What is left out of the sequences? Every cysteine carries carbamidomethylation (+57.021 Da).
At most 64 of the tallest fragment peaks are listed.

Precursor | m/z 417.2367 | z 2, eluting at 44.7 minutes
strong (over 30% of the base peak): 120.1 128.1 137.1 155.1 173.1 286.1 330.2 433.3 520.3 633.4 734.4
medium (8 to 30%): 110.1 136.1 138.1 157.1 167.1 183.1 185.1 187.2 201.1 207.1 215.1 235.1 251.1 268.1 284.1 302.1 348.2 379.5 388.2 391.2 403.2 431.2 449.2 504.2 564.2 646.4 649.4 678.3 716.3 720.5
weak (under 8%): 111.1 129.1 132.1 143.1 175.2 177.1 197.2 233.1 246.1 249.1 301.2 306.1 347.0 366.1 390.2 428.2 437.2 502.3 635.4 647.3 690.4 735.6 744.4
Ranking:
* VTISFMK[+8.0142] [very strong]
PTMs: a heavy SILAC label on K7; Molecular formula: C32[13C]6H64N6[15N]2O10S; Monoisotopic mass: 832.4608 Da; Precursor mass error: -2.4 ppm; Matched intensity: 52%; Backbone bonds with an ion: 6 of 6; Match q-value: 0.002; Source protein: Serine/threonine-protein phosphatase 5 (PPP5C, P53041); Protein positions: 186-192; Taxon: Homo sapiens
Fragment ions: 120.1 -> F immonium, 137.1 -> y1-H2O, 155.1 -> y1, 173.1 -> a2, 183.1 -> b2-H2O, 201.1 -> b2, 268.1 -> y2-H2O, 286.1 -> y2, 433.3 -> y3, 502.3 -> y4-H2O, 520.3 -> y4, 633.4 -> y5, 734.4 -> y6, 735.6 -> y6 M+1

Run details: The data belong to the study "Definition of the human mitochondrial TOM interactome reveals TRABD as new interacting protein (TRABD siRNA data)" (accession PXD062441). Origin (species): Homo sapiens. Recorded for this sample: strain: HEK293 Flp-In T-REx; material: whole cell lysate; medium: SILAC DMEM high glucose with 10% dialyzed FBS; time: 72 h after siRNA transfection; silac mix: TRABD siRNA versus non-targeting siRNA. Digestion protease: trypsin. MS/MS on Orbitrap Ascend, fragmentation by HCD. Expect fragment mass errors of up to 0.5 m/z.